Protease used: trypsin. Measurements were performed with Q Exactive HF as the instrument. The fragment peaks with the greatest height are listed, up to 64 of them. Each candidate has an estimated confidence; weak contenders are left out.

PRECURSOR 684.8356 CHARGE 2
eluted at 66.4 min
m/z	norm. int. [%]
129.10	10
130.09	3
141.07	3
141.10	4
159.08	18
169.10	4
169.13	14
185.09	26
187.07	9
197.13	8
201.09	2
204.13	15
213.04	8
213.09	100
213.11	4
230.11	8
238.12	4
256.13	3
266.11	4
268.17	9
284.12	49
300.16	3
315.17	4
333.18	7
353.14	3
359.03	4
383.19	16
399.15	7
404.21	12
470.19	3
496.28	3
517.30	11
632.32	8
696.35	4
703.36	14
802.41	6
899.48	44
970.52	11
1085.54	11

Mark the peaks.
y2+ +GK at 204.13 | y3+ +E at 333.18 | y4+ +A at 404.21 | y5+ +L at 517.30 | y6+ +D at 632.32 | y7+ +A at 703.36 | y9+ +PV at 899.48 | y10+ +A at 970.52 | y11+ +D at 1085.54 | b2+ +DA at 187.07 | b3+ +P at 284.12 | b4+ +D at 399.15 | b5+ +A at 470.19 | y1-H2O+ at 129.10 | y1-NH3+ at 130.09 | y3-H2O+ at 315.17 | b3-H2O+ at 266.11 | a2+ at 159.08 | a3+ at 256.13 | internal AP-CO at 141.10 | internal AP at 169.10 | internal PV-CO at 169.13 | internal PD-CO at 185.09 | internal PV at 197.13 | internal AE at 201.09 | internal PD at 213.09 | internal APV at 268.17 | internal DAPV at 383.19 | internal PVADL at 496.28

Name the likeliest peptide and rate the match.
DAPDAPVADLAEGK
Certainty: secure
Lower-ranked matches: -

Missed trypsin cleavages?
Zero.